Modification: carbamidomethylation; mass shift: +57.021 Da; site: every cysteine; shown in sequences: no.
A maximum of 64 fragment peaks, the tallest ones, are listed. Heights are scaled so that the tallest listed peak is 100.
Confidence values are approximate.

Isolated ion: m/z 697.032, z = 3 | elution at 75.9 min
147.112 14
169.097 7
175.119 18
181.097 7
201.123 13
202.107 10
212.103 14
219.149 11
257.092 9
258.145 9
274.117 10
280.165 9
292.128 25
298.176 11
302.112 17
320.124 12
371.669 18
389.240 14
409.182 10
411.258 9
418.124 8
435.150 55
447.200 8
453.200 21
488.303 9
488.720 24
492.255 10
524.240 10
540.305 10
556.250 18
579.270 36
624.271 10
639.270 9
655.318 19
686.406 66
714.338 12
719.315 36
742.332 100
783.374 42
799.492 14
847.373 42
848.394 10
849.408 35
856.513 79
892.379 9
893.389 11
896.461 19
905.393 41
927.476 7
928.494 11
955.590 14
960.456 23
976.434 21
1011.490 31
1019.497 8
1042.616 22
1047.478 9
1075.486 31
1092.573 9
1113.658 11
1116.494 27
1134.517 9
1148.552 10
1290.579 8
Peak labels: 147.112 is y(1) +K, 389.240 is y(3) +LE, 488.303 is y(4) +V, 686.406 is y(6) +PT, 799.492 is y(7) +L, 856.513 is y(8) +G, 955.590 is y(9) +V, 1042.616 is y(10) +S, 1113.658 is y(11) +A, 579.270 is b(6), 742.332 is b(7) +Y, 371.669 is b(7)^2, 905.393 is b(8) +Y, 453.200 is b(8)^2, 976.434 is b(9) +A, 488.720 is b(9)^2, 1047.478 is b(10) +A, 524.240 is b(10)^2, 1134.517 is b(11) +S, 1290.579 is b(13) +VG, 258.145 is y(2)-H2O, 1116.494 is b(11)-H2O, 714.338 is a(7), 201.123 is internal TV, 212.103 is internal GGP, 280.165 is internal PTV-H2O, 298.176 is internal PTV, 411.258 is internal LPTV, 540.305 is internal PTVLE
Proposed peptide: HVGGPMYYAASVGLPTVLEK
Conf.: very strong, 99%
Could also be: none
PTMs: none | Formula: C96H149N23O27S | Protein: Peroxisomal bifunctional enzyme (Ehhadh, Q9DBM2)

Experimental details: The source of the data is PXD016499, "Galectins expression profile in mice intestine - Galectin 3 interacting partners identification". Organism of origin: Mus musculus. The sample: strain: C57BL/6; material: jejunum enterocytes. Protein cleavage by trypsin. How were the ions fragmented? By HCD.